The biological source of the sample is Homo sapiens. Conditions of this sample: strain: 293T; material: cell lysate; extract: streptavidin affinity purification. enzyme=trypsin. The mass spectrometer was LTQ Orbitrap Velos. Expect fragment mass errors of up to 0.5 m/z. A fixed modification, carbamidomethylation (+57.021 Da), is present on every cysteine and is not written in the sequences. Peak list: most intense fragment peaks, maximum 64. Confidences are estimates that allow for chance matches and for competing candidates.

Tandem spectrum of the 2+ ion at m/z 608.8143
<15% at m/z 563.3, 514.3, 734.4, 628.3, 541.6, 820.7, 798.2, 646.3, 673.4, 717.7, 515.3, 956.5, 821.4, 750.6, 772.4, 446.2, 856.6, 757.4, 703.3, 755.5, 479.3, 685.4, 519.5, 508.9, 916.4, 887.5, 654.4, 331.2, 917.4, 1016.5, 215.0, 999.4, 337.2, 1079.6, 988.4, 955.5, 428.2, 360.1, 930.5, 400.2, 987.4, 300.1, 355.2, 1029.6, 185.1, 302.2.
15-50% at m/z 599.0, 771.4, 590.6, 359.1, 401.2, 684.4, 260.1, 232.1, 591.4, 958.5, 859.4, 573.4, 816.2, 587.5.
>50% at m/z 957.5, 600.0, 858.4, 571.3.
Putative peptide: CVVSSLGITDR(+10)
Confidence: 0.99
Mods: a heavy SILAC label on R11
Error: -1.4 ppm
Explained intensity: 63%
Protein: Protein RRP5 homolog (PDCD11, Q14690)
Residues: 151-161
Protein's organism: Homo sapiens
Observed mass: 1215.614 Da
Order taken from the database: C1-V2
Identified fragments: 185.1: y1, 300.1: y2, 401.2: y3, 514.3: y4, 571.3: y5, 684.4: y6, 771.4: y7, 858.4: y8, 957.5: y9, 479.3: y9++, 260.1: b2, 359.1: b3, 446.2: b4, 646.3: b6, 703.3: b7, 917.4: b9, 428.2: b4-H2O, 628.3: b6-H2O, 232.1: a2, 331.2: a3, 600.0: precursor-H2O++, 360.1: b3 13C, 772.4: y7 13C, 859.4: y8 13C, 958.5: y9 13C